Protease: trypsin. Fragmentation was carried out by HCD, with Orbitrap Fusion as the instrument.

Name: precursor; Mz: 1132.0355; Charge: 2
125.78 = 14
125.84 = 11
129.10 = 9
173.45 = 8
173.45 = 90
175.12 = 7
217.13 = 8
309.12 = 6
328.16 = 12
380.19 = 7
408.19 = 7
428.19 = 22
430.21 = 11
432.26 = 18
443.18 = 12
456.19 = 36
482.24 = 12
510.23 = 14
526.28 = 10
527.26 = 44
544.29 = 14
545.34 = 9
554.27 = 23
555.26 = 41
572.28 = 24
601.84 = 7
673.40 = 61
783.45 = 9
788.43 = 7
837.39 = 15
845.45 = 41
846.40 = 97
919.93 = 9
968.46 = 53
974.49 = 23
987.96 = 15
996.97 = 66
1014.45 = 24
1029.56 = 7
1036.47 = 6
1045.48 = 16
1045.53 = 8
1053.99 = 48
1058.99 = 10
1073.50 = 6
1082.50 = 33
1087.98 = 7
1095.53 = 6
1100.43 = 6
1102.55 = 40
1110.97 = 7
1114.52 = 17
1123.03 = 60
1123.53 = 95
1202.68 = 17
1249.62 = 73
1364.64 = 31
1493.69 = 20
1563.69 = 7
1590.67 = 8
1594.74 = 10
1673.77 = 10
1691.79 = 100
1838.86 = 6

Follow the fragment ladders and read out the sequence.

The neutral mass is 2262.056 Da for the 2+ precursor at m/z 1132.0355.

Starting from water plus a proton (19.018), the y series reads from the C-terminus:
y ion 432.26: +413.24 = a gap of unknown composition
y ion 545.34: +113.08 = L/I
y ion 673.40: +128.06 = Q
y ion 788.43: +115.03 = D
y ion 845.45: +57.02 = G
y ion 974.49: +129.04 = E
y ion 1045.53: +71.04 = A
y ion 1102.55: +57.02 = G
y ion 1249.62: +147.07 = F
y ion 1364.64: +115.02 = D
y ion 1493.69: +129.05 = E
y ion 1594.74: +101.05 = T
y ion 1691.79: +97.05 = P
y ion 1838.86: +147.07 = F
From the last y ion up to MH+: 424.20 = a gap of unknown composition

b series, N-terminal end first, starting from the mass of a proton (1.007):
b ion 328.16: +327.15 = a gap of unknown composition
b ion 572.28: +244.12 = tentatively F + P, or L/I + M, order unknown
b ion 1014.45: +442.17 = a gap of unknown composition
b ion 1590.67: +576.22 = a gap of unknown composition

Between the cleavages of b 328.16 and y 1838.86, by the precursor mass: 97.05 = P

Combined: [gap 327.15]PFPTEDFGAEGDQL[gap 413.24]. These steps give only the mass of each gap. L = Leu or Ile.

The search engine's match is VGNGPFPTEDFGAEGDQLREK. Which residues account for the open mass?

327.15 = VGNG (calculated 327.154)
413.24 = REK (calculated 413.239)
Whole peptide: calculated 2262.055 Da, measured 2262.056.

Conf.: confident
Assigned peaks:
1691.79  y15
846.40  y15^2
1123.53  precursor-17^2
1249.62  y11
996.97  y18^2
673.40  y5
1123.03  precursor-18^2
968.46  y17^2
1053.99  y19^2
555.26  b6-17
845.45  y7
1102.55  y10
1082.50  y20^2
1364.64  y12
572.28  b6
1014.45  b10
974.49  y8
554.27  b6-18
1493.69  y13
432.26  y3
1045.48  y19-17^2
987.96  y18-18^2
837.39  y15-18^2
544.29  a6
328.16  b4
443.18  int(PTED)
1594.74  y14
1058.99  b20^2
1673.77  y15-18
545.34  y4
919.93  y16^2
129.10  a2
1590.67  b16
1045.53  y9
408.19  b5-17
788.43  y6
1838.86  y16
1073.50  y20-18^2